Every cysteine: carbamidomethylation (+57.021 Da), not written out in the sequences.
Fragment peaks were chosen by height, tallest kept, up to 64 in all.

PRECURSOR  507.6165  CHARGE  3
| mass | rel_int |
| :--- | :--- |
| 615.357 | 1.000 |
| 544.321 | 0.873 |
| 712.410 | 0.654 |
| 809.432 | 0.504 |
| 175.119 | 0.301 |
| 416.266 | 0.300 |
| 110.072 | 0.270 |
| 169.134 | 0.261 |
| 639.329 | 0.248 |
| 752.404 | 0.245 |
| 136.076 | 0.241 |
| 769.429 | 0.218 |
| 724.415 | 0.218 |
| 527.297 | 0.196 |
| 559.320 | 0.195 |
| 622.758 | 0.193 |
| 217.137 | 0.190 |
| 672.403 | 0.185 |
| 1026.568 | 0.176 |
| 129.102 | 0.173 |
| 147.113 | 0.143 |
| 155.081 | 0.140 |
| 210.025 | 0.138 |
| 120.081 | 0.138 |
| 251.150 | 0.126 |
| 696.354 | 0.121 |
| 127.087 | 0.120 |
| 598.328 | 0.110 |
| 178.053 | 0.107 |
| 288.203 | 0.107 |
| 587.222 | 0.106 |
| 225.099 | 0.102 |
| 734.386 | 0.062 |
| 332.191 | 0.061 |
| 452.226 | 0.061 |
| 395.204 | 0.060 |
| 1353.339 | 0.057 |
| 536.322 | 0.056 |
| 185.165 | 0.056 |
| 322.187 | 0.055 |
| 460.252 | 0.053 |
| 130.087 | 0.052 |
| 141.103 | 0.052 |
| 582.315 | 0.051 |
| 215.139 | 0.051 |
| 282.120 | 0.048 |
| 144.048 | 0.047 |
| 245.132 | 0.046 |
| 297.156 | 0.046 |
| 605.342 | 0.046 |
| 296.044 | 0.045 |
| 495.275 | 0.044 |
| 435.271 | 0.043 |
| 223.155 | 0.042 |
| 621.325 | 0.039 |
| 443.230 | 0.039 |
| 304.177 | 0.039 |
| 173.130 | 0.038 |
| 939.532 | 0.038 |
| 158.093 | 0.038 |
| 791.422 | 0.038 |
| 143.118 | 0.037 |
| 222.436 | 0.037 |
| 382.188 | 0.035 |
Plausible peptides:
- LMLHSGLGPAQQLR [99%]
Modifications: none | Chemical formula: C66H113N21O18S | Monoisotopic mass: 1519.8293 Da | Precursor mass error: -1.1 ppm | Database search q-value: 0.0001 | From protein: Glucose-methanol-choline oxidoreductase N-terminal domain-containing protein (BJF96_g7313, A0A2J8FBV7) | Position in protein: 272-285 | Species: Verticillium dahliae | Residues the ladder does not order: L1-M2, L3-H4
Fragment matches: {"175.119": "y1 +R", "288.203": "y2 +L", "416.266": "y3 +Q", "544.321": "y4 +Q", "615.357": "y5 +A", "712.410": "y6 +P", "769.429": "y7 +G", "939.532": "y9 +GL", "1026.568": "y10 +S", "245.132": "b2 +LM", "495.275": "b4 +LH", "639.329": "b6 +SG", "752.404": "b7 +L", "809.432": "b8 +G", "158.093": "y1-NH3", "527.297": "y4-NH3", "598.328": "y5-NH3", "621.325": "b6-H2O", "791.422": "b8-H2O", "217.137": "a2", "724.415": "a7", "127.087": "GP-CO internal", "155.081": "GP internal", "223.155": "LH-CO internal", "225.099": "HS internal", "251.150": "LH internal", "282.120": "HSG internal", "297.156": "PAQ internal", "382.188": "MLH internal", "395.204": "LHSG internal", "110.072": "imm(H)"}

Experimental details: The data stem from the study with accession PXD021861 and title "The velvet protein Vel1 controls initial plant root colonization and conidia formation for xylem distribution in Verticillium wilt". The sample was sourced from Verticillium dahliae JR2. Sample details: strain: JR2; material: mycelium; medium: potato dextrose medium; time: 72 h growth; extract: GFP-Trap affinity pull-down. Enzyme: trypsin. Spectra were acquired on Q Exactive HF. The software merged each recognised isotope cluster into one peak at charge 1.